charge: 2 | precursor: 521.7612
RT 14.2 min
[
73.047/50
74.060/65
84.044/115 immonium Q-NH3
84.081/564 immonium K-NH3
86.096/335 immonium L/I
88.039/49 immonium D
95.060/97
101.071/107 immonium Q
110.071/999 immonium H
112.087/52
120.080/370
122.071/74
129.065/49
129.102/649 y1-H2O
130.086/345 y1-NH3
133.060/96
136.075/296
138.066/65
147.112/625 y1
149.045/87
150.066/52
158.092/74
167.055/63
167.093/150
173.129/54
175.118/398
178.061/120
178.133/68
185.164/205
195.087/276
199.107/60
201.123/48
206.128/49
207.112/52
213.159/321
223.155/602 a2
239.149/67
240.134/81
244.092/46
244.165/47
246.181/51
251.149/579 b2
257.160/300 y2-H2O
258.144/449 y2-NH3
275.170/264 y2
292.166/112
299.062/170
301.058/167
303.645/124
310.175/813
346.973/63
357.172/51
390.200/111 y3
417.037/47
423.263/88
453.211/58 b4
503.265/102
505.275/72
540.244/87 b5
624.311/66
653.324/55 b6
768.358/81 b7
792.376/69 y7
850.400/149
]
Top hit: HLSDSIN[+0.9840]QK
Confidence in the match: 99%
Runners-up: nothing close
Mods: deamidation on N7 | Calculated monoisotopic mass: 1041.5091 Da | Error: -1.2 ppm | Matched intensity: 53% | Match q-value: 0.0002 | From protein: Mitochondrial inner membrane m-AAA protease component AFG3L2 (AFG3L2, Q9Y4W6) | Protein positions: 535-543 | Organism: Homo sapiens | Neutral mass: 1041.508 Da | Order not shown by the fragments: H1-L2, S3-D4

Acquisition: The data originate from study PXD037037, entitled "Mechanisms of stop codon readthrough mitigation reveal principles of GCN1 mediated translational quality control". The study's record names Caenorhabditis elegans and Homo sapiens. Proteolysis: trypsin. The mass spectrometer used was Q Exactive HF, with HCD as the fragmentation method.